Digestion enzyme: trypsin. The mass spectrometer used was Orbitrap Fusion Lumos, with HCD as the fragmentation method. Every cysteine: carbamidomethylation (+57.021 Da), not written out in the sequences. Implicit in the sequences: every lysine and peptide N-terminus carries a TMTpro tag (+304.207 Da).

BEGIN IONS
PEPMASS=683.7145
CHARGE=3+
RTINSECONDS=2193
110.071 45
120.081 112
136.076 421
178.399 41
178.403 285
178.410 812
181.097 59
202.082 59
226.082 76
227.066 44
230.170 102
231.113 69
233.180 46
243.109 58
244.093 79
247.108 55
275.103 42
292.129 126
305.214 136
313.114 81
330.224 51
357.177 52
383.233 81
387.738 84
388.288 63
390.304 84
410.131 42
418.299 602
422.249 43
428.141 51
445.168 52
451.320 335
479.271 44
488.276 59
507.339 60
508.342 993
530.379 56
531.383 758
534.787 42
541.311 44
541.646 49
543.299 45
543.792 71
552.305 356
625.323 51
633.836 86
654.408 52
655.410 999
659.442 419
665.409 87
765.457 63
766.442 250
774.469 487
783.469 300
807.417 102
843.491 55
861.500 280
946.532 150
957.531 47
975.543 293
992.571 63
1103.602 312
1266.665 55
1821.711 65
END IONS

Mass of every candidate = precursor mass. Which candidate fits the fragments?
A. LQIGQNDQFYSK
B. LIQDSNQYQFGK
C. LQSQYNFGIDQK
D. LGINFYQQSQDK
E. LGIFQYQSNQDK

(B)
b and y ions with a match: 3 for A, 13 for B, 2 for C, 2 for D and 2 for E.

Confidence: 0.99
Ion assignments:
451.32 y1
508.34 y2
655.41 y3
783.47 y4
946.53 y5
418.30 b1
531.38 b2
659.44 b3
774.47 b4
861.50 b5
975.54 b6
1103.60 b7
1266.67 b8
765.46 y4-18
766.44 y4-17
807.42 y11-18^2
843.49 b5-18
957.53 b6-18
390.30 a1
202.08 internal-SN
243.11 internal-NQ
244.09 internal-QD
292.13 internal-QY
357.18 internal-IQD
445.17 internal-QDSN
120.08 immonium F
136.08 immonium Y
305.21 whole tag